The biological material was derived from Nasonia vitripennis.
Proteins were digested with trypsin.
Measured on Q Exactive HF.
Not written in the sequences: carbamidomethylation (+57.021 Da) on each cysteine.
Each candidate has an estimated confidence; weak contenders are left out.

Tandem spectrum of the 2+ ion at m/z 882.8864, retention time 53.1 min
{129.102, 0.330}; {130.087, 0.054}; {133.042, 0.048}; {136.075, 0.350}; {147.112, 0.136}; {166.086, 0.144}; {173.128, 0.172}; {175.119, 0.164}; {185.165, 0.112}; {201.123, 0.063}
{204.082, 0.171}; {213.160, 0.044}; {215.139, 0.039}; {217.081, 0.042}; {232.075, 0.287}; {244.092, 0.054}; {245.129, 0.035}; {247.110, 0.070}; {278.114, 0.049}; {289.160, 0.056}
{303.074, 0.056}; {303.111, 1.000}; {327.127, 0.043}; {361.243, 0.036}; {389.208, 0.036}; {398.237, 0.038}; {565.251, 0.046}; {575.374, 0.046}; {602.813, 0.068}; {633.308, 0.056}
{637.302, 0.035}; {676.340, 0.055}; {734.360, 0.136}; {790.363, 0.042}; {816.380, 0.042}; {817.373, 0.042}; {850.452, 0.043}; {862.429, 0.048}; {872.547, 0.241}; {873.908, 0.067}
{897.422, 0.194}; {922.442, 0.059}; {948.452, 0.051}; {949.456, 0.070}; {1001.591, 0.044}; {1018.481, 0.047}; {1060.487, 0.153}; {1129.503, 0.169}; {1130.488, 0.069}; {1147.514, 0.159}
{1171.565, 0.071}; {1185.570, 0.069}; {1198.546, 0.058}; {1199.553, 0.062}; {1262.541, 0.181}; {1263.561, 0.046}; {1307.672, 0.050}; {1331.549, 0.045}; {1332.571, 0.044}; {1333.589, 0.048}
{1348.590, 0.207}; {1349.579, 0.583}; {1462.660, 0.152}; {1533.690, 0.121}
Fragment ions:
y1 +R 175.119
y2 +N 289.160
y5 +CAI 633.308
y6 +T 734.360
y7 +Y 897.422
y8 +Y 1060.487
y9 +S 1147.514
y10 +N[Deamidated] 1262.541
y11 +S 1349.579
y12 +I 1462.660
y13 +A 1533.690
b2 +CA 232.075
b3 +A 303.111
y9-18 1129.503
y9-17 1130.488
y9-18^2+ 565.251
y11-18 1331.549
a1 133.042
a2 204.082
IS-28 internal 173.128
IS internal 201.123
imm(Y) 136.075
Peptide: CAAISN[Deamidated]SYYTCAINR
Confidence: confident
Next best: none found
Calculated monoisotopic mass: 1763.7607 Da
Mass error: -1.4 ppm
Explained intensity: 60%
Bond coverage: 11 of 14
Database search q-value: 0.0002
Protein: Beta-ureidopropionase (100113520, A0A7M7G525)
Protein positions: 268-282
Species: Nasonia vitripennis